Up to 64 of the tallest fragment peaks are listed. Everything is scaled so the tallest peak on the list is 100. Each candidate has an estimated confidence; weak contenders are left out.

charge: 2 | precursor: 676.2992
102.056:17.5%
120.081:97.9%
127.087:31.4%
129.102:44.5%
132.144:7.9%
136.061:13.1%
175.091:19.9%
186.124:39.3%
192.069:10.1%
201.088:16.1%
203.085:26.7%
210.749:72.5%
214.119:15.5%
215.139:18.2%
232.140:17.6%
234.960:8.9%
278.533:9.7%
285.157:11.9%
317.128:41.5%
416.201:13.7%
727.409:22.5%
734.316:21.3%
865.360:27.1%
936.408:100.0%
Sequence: AMNVAMNQMEGR
Estimated probability: 99%
Chemical formula: C52H90N18O18S3 | Monoisotopic mass: 1350.5843 Da | Precursor error: -0.3 ppm | Explained intensity: 42% | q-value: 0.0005 | Source protein: tRNA modification GTPase MnmE (mnmE, P25811) | Position in protein: 144-155 | Organism: Bacillus subtilis | Neutral mass: 1350.584 Da | Order not fixed by the main ion series: A1-M2, N7-E10, G11-R12
Labelled peaks: 102.056 [immonium E], 175.091 [a2], 203.085 [b2], 232.140 [y2], 285.157 [int(NVA)], 317.128 [b3], 416.201 [b4], 734.316 [y6], 865.360 [y7], 936.408 [y8]

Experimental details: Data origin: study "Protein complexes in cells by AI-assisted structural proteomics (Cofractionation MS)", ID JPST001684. Organism of origin: Bacillus subtilis subsp. subtilis str. 168. Recorded for this sample: strain: 168. Proteins were digested with trypsin. The instrument used was Q Exactive.